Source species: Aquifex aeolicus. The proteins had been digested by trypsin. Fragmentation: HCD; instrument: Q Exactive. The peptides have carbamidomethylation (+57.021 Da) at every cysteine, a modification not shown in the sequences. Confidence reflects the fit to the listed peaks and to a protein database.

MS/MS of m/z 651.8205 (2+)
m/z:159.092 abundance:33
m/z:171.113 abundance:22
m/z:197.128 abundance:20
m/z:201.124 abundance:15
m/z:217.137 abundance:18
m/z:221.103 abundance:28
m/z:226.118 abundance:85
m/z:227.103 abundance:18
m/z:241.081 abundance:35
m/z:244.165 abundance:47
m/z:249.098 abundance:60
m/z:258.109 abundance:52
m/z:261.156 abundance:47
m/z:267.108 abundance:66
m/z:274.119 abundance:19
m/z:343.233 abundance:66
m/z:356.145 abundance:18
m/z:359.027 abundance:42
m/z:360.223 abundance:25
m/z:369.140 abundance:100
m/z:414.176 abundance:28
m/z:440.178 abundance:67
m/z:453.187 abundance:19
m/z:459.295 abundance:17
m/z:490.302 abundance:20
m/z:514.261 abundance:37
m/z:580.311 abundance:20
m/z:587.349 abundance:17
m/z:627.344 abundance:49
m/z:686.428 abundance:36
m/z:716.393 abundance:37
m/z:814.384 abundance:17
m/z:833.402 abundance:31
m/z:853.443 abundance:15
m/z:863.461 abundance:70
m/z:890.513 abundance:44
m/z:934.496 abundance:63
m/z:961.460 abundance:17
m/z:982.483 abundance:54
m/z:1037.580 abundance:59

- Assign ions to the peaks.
  261.156	y2
360.223	y3
459.295	y4
587.349	y5
716.393	y6
863.461	y7
934.496	y8
580.311	y10 2+
241.081	b2
369.140	b3
440.178	b4

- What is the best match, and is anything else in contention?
  #1 (+27.99)-DPQAFEQVVNK - 90%

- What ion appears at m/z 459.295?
  m/z 459.295 is y4: the last 4 residues (VVNK), charge 1+.

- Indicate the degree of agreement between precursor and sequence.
  Using the theoretical m/z of 651.8199, one obtains an error of +1.0 ppm.

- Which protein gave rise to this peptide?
  Large ribosomal subunit protein bL20 (rplT, O67086), residues 100 to 110.